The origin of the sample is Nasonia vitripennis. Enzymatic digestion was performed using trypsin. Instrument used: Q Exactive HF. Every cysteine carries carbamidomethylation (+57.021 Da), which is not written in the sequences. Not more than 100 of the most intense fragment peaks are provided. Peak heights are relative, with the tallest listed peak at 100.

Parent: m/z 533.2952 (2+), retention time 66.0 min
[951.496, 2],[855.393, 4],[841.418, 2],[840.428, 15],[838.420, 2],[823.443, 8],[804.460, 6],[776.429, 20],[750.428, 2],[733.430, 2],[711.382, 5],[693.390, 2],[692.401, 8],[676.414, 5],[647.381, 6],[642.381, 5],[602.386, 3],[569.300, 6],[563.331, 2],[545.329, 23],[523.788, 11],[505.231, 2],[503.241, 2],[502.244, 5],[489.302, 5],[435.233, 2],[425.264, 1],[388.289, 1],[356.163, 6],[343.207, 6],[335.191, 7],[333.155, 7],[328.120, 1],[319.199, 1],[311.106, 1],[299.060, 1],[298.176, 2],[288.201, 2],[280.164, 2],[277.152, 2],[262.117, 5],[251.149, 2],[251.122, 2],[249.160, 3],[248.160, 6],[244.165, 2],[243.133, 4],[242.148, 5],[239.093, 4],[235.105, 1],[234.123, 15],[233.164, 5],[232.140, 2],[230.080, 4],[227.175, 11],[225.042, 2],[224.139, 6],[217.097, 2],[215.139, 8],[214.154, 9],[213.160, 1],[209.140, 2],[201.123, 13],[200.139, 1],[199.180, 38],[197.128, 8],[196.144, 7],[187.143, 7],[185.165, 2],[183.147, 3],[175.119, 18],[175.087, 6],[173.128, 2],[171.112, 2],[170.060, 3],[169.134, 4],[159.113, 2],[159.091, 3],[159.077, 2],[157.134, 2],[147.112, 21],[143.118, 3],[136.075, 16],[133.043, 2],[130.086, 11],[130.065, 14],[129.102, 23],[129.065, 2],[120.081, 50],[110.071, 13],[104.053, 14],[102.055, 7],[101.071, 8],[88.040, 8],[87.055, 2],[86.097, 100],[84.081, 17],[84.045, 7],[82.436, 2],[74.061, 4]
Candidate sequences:
1. NFAMLGIATK [0.85]
2. QLMFPLSTK selected as M+1 [0.10]
Modified residues: none; Bond coverage: 7 of 9; Protein match: E1 ubiquitin-activating enzyme (A0A7M7T829); Protein positions: 483-492; Taxon: Nasonia vitripennis; Observed mass: 1064.576 Da; Stretches of unproven order: N1-F2, G6-I7
Ions assigned under the best match: 147.112 -> y1 +K, 248.160 -> y2 +T, 319.199 -> y3 +A, 489.302 -> y5 +GI, 602.386 -> y6 +L, 733.430 -> y7 +M, 804.460 -> y8 +A, 262.117 -> b2 +NF, 333.155 -> b3 +A, 129.102 -> y1-H2O, 130.086 -> y1-NH3, 87.055 -> a1, 234.123 -> a2, 242.148 -> int GIA, 74.061 -> imm(T), 84.081 -> imm(K-NH3), 86.097 -> imm(L/I), 104.053 -> imm(M), 120.081 -> imm(F)